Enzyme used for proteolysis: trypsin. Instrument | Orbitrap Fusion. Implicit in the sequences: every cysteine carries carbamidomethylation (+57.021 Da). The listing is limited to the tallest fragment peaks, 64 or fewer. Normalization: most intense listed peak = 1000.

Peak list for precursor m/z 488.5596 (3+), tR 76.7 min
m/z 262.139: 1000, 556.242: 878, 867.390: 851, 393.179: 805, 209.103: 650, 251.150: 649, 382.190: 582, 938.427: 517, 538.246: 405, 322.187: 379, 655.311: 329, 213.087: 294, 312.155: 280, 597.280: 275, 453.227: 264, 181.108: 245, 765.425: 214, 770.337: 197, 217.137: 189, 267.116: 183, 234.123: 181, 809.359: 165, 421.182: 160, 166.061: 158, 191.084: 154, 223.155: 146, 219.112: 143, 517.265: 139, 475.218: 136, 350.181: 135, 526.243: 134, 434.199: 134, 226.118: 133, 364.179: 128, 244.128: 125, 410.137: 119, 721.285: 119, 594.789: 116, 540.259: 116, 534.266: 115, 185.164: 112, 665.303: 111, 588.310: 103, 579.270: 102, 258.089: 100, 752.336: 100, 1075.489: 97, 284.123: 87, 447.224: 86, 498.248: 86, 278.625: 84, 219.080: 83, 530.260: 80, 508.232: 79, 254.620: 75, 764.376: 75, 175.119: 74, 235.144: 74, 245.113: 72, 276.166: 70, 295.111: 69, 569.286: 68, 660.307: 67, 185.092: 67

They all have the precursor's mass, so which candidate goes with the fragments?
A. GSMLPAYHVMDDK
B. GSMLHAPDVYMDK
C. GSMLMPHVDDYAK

Final answer: B, GSMLHAPDVYMDK.

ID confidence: 0.99
Marked peaks:
262.14 y2
393.18 y3
556.24 y4
278.63 y4++
655.31 y5
770.34 y6
867.39 y7
434.20 y7++
938.43 y8
1075.49 y9
538.25 y9++
594.79 y10++
660.31 y11++
526.24 b5
597.28 b6
809.36 b8
244.13 y2-H2O
245.11 y2-NH3
258.09 b3-H2O
508.23 b5-H2O
254.62 b5-H2O++
579.27 b6-H2O
498.25 a5
569.29 a6
181.11 internal HA-CO
185.09 internal PD-CO
191.08 internal SM-CO
209.10 internal HA
213.09 internal PD
219.08 internal SM
223.16 internal LH-CO
251.15 internal LH
267.12 internal YM-CO
284.12 internal APD
295.11 internal YM
312.16 internal PDV
322.19 internal LHA
382.19 internal MLH
410.14 internal YMD
421.18 internal HAPD
453.23 internal MLHA
475.22 internal PDVY
721.29 internal PDVYMD